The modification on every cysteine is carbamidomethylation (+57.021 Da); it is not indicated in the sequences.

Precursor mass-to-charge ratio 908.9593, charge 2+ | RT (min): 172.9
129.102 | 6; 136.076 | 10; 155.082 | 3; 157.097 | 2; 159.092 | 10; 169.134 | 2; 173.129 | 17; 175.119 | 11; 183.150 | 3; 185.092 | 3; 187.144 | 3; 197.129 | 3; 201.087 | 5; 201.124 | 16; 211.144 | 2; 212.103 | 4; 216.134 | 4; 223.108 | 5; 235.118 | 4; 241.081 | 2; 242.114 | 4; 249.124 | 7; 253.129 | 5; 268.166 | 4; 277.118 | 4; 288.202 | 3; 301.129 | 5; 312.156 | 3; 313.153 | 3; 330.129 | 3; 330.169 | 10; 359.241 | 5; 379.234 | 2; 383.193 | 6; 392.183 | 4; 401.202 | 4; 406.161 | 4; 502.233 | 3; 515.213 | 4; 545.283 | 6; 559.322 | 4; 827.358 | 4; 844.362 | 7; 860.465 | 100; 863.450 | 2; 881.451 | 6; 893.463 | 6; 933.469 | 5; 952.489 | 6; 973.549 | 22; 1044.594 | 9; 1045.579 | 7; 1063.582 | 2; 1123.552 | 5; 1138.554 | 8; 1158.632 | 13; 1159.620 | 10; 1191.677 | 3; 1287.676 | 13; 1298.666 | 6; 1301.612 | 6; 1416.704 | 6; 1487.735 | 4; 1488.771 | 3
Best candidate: SLEAEENALPGFAEALR
Reliability: high, 99%
Modifications: none | Elemental formula: C79H125N21O28 | Calculated mass: 1815.9003 Da | Protein: Phosphopantothenate--cysteine ligase (PPCS, Q9HAB8) | Organism: Homo sapiens | Stretches of unproven order: S1-L2, P10-F12, A13-E14
Peak identities: 860.465: y8, 973.549: y9, 173.129: a2, 201.124: b2, 1158.632: y11, 1287.676: y12, 175.119: y1, 330.169: b3, 1044.594: y10, 844.362: b8, 1416.704: y13, 383.193: b4-H2O, 201.087: internal EA, 359.241: y3, 268.166: internal LPG, 559.322: y5, 827.358: b8-NH3, 1487.735: y14, 401.202: b4, 330.129: internal EAE, 183.150: internal LP-CO, 312.156: b3-H2O, 155.082: internal PG, 502.233: internal PGFAE, 288.202: y2, 211.144: internal LP

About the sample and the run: The material is from Homo sapiens. The sample: material: colon mucosa biopsy (sigmoid); clinical group: ulcerative colitis (non-inflamed tissue); method: nanoLC C18, Q Exactive Plus, positive DDA, label-free. The spectra were recorded with HCD fragmentation.